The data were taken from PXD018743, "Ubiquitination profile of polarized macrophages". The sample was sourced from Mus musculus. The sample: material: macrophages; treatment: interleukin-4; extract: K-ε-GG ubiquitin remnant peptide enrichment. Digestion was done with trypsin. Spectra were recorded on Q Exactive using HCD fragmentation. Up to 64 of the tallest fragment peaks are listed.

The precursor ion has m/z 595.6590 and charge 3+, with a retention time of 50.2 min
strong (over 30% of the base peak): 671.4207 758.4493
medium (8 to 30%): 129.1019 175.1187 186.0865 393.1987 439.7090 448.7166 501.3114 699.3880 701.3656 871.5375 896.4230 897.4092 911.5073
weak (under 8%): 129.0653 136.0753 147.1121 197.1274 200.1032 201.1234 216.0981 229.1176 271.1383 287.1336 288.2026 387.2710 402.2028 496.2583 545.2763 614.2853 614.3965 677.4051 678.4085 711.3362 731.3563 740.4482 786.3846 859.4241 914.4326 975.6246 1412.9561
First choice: QATK(+114.04)DAGQISGLNVLR (near certain)
Theoretical neutral mass: 1783.9541 Da
Share of listed intensity explained: 69%
Bonds covered: 10 of 15
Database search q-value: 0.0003
Protein: Stress-70 protein, mitochondrial (Hspa9, P38647)
Annotated peaks: 175.1187: y1 | 288.2026: y2 | 387.2710: y3 | 501.3114: y4 | 614.3965: y5 | 671.4207: y6 | 758.4493: y7 | 871.5375: y8 | 200.1032: b2 | 786.3846: b7 | 914.4326: b8 | 740.4482: y7-H2O | 711.3362: b6-H2O | 896.4230: b8-H2O | 897.4092: b8-NH3 | 448.7166: b8-H2O^2 | 129.0653: internal-AG | 186.0865: internal-GQ | 201.1234: internal-IS